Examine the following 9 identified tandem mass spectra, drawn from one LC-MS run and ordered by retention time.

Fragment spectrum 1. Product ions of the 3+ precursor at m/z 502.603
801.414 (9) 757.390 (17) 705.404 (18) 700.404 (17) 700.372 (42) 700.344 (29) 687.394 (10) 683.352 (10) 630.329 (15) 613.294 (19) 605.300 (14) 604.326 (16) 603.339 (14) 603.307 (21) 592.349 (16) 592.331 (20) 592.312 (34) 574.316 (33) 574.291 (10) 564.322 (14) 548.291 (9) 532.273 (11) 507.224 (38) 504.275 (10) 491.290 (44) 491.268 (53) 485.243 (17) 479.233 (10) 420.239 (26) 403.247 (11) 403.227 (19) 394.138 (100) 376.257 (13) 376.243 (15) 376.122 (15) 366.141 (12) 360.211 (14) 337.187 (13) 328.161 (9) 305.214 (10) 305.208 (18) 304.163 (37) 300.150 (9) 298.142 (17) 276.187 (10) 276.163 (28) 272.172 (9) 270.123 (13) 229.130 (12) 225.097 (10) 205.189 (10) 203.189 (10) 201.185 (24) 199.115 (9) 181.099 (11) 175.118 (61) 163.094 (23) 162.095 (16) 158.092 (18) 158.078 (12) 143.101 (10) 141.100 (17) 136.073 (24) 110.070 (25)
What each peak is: 175.118 [y1] | 491.268 [b2] | 700.372 [y6] | 304.163 [y2] | 574.316 [b3-H2O] | 603.307 [y5] | 592.331 [b3] | 403.227 [y3] | 705.404 [b4] | 158.092 [y1-NH3] | 298.142 [internal PAE] | 376.243 [b1] | 564.322 [a3] | 532.273 [y4] | 305.214 [cleaved tag] | 687.394 [b4-H2O] | 801.414 [y7]
Possible peptides:
  (itraq8)-ADTLTPAEVER (very strong)
Modifications: an iTRAQ 8-plex tag on the N-terminus; Chemical formula: C57[13C]7H108N17[15N]O23; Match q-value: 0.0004; Stretches of unproven order: none

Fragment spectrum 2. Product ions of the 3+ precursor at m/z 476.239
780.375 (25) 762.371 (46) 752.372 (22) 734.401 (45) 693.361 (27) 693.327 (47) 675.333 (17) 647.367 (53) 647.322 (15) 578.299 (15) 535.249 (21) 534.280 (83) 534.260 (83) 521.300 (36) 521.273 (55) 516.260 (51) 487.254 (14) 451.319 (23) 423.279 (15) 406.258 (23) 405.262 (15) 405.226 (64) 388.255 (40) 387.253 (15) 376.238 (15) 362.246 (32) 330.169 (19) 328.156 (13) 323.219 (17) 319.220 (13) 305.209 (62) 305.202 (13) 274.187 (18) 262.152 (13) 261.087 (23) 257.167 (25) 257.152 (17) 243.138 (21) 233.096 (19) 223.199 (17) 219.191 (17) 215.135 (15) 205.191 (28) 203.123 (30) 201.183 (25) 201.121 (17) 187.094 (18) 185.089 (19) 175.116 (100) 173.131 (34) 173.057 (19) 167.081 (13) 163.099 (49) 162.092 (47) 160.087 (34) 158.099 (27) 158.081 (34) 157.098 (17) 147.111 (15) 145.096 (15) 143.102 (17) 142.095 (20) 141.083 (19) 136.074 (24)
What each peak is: 175.116 [y1] | 534.280 [y4] | 405.226 [y3] | 305.209 [cleaved tag] | 647.367 [y5] | 516.260 [y4-H2O] | 693.327 [b4] | 762.371 [b5-H2O] | 734.401 [y6] | 780.375 [b5] | 406.258 [b1] | 752.372 [a5] | 274.187 [y2] | 675.333 [b4-H2O] | 578.299 [b3]
Possible peptides:
  (itraq8)-TDGDSLEMVR (very strong)
Modifications: an iTRAQ 8-plex tag on the N-terminus; Chemical formula: C51[13C]7H99N16[15N]O22S; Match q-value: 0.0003; Stretches of unproven order: D2-G3

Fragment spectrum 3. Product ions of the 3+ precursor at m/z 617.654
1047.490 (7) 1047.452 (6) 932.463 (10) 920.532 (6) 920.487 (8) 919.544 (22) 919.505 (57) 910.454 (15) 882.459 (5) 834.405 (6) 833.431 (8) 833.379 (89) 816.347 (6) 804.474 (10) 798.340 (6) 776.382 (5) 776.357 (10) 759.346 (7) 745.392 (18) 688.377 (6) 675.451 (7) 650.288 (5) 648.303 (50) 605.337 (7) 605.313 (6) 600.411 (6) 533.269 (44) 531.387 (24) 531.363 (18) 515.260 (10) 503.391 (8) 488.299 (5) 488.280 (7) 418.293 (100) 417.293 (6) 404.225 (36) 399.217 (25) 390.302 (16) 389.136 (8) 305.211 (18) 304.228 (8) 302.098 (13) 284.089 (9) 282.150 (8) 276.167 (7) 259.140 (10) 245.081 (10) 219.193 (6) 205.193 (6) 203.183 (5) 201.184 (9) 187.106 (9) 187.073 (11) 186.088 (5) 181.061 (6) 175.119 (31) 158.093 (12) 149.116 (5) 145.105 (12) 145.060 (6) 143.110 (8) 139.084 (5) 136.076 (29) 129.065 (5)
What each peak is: 418.293 [b1] | 833.379 [y8] | 919.505 [b6] | 648.303 [y6] | 533.269 [y5] | 404.225 [y4] | 175.119 [y1] | 531.387 [b2] | 305.211 [cleaved tag] | 390.302 [a1] | 302.098 [internal GED] | 158.093 [y1-NH3] | 187.073 [internal GE] | 259.140 [y2-NH3] | 776.357 [y7] | 515.260 [y5-H2O] | 804.474 [b5] | 284.089 [internal GED-H2O] | 503.391 [a2] | 276.167 [y2] | 816.347 [y8-NH3] | 600.411 [b3-H2O] | 145.060 [internal SG] | 186.088 [internal GQ] | 129.065 [internal GA]
Possible peptides:
  (itraq8)-LLSGEDVGQDEGATR (very strong)
Modifications: an iTRAQ 8-plex tag on the N-terminus; Chemical formula: C69[13C]7H127N22[15N]O30; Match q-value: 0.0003; Stretches of unproven order: S3-E5, G12-A13

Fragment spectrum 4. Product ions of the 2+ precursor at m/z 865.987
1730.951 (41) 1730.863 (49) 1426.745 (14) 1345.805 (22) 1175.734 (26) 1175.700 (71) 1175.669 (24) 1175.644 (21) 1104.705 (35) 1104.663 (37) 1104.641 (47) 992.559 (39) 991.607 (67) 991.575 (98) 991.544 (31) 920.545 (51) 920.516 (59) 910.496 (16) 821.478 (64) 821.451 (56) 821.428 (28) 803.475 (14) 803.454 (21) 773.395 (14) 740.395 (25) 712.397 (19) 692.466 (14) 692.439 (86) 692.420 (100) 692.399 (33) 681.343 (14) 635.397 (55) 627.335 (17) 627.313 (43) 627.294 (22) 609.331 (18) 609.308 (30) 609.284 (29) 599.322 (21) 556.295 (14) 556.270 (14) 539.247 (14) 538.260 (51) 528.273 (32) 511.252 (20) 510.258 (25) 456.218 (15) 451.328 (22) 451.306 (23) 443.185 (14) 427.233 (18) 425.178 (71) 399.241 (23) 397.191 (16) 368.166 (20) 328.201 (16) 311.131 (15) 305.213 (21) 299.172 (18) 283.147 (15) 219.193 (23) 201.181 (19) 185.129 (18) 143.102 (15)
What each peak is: 1104.641 [b7] | 1730.951 [p] | 991.544 [b6] | 740.395 [y6] | 1175.669 [b8] | 305.213 [cleaved tag] | 627.335 [y5] | 556.295 [y4]
Possible peptides:
  (itraq8)-TIQAIC(cam)IAAFYR (strong)
Modifications: an iTRAQ 8-plex tag on the N-terminus and carbamidomethylation on C6; Chemical formula: C72[13C]7H127N20[15N]O20S; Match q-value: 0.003; Stretches of unproven order: T1-C6, A9-R12

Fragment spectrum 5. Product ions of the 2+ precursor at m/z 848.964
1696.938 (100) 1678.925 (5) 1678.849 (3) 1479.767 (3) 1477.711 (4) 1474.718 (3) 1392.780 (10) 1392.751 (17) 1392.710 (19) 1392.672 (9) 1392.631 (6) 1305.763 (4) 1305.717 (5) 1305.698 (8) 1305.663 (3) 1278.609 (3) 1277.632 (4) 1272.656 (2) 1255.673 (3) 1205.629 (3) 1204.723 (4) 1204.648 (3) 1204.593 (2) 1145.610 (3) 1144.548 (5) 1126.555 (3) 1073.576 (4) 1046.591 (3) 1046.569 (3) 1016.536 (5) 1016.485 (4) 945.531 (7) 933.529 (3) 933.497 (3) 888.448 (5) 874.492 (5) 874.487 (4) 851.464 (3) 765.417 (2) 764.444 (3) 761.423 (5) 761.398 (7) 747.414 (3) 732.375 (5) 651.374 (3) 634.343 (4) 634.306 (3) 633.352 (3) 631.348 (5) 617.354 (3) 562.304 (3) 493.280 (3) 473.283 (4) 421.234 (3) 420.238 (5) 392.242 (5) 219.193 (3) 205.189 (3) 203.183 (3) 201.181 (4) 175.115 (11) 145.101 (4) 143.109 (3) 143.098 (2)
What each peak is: 1696.938 [p] | 1305.698 [y13] | 392.242 [b1] | 633.352 [b4-H2O] | 1204.648 [y12] | 851.464 [b6] | 634.306 [y6] | 651.374 [b4] | 747.414 [y7] | 764.444 [b5] | 933.497 [y9] | 1046.591 [y10]
Possible peptides:
  (itraq8)-STGTISVISSGLDR (strong)
Modifications: an iTRAQ 8-plex tag on the N-terminus; Chemical formula: C64[13C]7H125N20[15N]O26; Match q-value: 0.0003; Stretches of unproven order: G3-T4, S9-R14

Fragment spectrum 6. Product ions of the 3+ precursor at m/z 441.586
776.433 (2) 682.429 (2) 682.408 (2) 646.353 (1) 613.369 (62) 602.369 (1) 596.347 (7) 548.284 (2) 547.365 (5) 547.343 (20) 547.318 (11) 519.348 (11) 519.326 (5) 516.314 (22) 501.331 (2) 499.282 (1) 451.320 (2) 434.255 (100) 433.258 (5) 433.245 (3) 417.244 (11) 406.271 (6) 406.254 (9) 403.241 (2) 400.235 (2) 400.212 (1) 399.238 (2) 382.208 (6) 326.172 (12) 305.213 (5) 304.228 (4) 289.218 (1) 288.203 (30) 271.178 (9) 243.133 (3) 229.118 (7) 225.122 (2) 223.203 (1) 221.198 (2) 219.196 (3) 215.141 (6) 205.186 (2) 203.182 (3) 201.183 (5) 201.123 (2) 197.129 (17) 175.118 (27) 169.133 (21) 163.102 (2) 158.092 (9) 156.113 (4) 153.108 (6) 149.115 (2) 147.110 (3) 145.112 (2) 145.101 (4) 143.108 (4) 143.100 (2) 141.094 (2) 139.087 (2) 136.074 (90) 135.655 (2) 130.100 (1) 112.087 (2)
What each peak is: 434.255 [b1] | 136.074 [Y immonium] | 613.369 [y5] | 288.203 [y2] | 175.118 [y1] | 516.314 [y4] | 169.133 [internal PV-CO] | 547.343 [b2] | 197.129 [internal PV] | 326.172 [internal PVE] | 417.244 [y3] | 519.348 [a2] | 158.092 [y1-NH3] | 406.254 [a1] | 271.178 [y2-NH3] | 229.118 [internal VE] | 596.347 [y5-NH3] | 215.141 [internal EL-CO] | 305.213 [cleaved tag] | 243.133 [internal EL] | 399.238 [y3-H2O] | 112.087 [R-NH3 immonium] | 682.408 [a3] | 225.122 [internal EL-H2O] | 201.123 [internal VE-CO] | 776.433 [y6] | 400.212 [y3-NH3] | 499.282 [y4-NH3]
Possible peptides:
  (itraq8)-ELYPVELR (very strong)
Modifications: an iTRAQ 8-plex tag on the N-terminus; Chemical formula: C54[13C]7H99N14[15N]O17; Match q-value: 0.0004; Stretches of unproven order: none

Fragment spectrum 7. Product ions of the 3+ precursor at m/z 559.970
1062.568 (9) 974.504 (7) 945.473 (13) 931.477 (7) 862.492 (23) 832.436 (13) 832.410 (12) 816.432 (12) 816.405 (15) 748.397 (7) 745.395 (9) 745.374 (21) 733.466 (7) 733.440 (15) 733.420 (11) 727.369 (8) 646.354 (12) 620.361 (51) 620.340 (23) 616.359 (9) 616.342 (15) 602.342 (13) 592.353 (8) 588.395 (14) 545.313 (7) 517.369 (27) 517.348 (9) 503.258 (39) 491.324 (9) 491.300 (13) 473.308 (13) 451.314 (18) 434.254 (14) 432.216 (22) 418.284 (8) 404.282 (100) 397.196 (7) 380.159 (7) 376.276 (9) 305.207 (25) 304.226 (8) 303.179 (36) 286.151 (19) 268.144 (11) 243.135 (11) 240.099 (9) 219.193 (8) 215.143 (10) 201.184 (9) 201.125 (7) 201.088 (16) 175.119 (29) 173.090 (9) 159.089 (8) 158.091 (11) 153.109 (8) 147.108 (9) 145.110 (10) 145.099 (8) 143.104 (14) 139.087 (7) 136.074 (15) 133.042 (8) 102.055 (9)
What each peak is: 404.282 [b1] | 620.361 [b3] | 503.258 [y4] | 303.179 [y2] | 175.119 [y1] | 862.492 [b5] | 432.216 [y3] | 745.374 [y6] | 286.151 [y2-NH3] | 201.088 [internal EA] | 733.440 [b4] | 616.342 [y5] | 945.473 [y8] | 602.342 [b3-H2O] | 473.308 [b2-H2O] | 816.432 [y7] | 158.091 [y1-NH3] | 243.135 [internal EL] | 1062.568 [b7] | 102.055 [E immonium] | 173.090 [internal EA-CO] | 727.369 [y6-H2O] | 592.353 [a3]
Possible peptides:
  (itraq8)-VSELEAELAEQR (very strong)
Modifications: an iTRAQ 8-plex tag on the N-terminus; Chemical formula: C64[13C]7H120N19[15N]O26; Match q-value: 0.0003; Stretches of unproven order: S2-E3

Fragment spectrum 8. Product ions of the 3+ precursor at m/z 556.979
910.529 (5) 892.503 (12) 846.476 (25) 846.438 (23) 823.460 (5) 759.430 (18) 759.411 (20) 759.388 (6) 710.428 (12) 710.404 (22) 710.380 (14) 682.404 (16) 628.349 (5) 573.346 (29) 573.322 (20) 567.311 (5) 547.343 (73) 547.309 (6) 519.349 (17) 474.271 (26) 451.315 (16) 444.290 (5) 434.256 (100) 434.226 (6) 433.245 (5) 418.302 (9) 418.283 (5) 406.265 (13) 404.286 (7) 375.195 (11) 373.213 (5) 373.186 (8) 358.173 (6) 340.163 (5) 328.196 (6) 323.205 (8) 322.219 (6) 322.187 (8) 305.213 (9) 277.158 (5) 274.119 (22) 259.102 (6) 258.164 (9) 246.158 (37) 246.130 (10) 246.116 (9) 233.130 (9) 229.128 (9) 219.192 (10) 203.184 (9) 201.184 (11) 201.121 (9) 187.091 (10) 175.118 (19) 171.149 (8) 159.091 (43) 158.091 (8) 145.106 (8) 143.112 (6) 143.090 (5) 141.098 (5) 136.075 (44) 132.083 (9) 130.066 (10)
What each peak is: 434.256 [b1] | 547.343 [b2] | 136.075 [Y immonium] | 159.091 [W immonium] | 246.158 [y2] | 573.346 [y5] | 474.271 [y4] | 846.438 [y7] | 274.119 [internal SW] | 710.404 [b3] | 759.411 [y6] | 175.118 [y1] | 519.349 [a2] | 682.404 [a3] | 406.265 [a1] | 892.503 [b5-H2O] | 375.195 [y3] | 229.128 [y2-NH3] | 305.213 [cleaved tag] | 158.091 [y1-NH3] | 373.186 [internal SWV] | 358.173 [y3-NH3] | 277.158 [internal LY] | 910.529 [b5]
Possible peptides:
  (itraq8)-ELYLSWVVEAR (very strong)
Modifications: an iTRAQ 8-plex tag on the N-terminus; Chemical formula: C71[13C]7H121N18[15N]O21; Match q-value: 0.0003; Stretches of unproven order: none

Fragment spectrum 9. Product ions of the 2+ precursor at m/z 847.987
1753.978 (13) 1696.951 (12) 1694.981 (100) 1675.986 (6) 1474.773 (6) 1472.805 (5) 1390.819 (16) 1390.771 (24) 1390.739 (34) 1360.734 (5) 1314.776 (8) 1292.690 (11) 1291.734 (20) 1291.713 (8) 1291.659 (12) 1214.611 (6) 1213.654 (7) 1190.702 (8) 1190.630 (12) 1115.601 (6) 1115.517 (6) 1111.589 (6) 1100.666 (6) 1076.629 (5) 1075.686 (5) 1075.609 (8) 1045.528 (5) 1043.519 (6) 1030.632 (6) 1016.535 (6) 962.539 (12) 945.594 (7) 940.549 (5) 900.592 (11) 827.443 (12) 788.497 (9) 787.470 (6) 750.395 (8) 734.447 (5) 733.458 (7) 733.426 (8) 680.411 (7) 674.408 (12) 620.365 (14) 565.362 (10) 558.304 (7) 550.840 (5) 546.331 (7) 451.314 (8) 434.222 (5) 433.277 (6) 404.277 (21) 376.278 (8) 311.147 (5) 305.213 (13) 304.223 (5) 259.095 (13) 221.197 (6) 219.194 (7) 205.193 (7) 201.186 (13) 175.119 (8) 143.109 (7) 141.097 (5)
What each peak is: 1694.981 [p] | 404.277 [b1] | 620.365 [b3] | 305.213 [cleaved tag] | 962.539 [y9] | 1190.630 [y11] | 175.119 [y1] | 1075.609 [y10] | 1291.713 [y12] | 750.395 [y7] | 733.426 [b4] | 945.594 [b6]
Possible peptides:
  (itraq8)-VTDIIVSFQAAAR (very strong)
Modifications: an iTRAQ 8-plex tag on the N-terminus; Chemical formula: C69[13C]7H127N20[15N]O22; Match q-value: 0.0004; Stretches of unproven order: I5-V6, S7-A12

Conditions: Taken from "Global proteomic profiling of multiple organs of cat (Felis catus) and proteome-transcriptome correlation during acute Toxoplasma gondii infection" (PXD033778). Sample source (organism): Felis catus. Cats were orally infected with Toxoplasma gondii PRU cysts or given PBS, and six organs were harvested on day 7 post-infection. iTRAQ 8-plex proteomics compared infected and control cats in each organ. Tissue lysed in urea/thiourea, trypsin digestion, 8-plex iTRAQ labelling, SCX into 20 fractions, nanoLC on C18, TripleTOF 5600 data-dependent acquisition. For digestion, trypsin was used. The data come from TripleTOF 5600.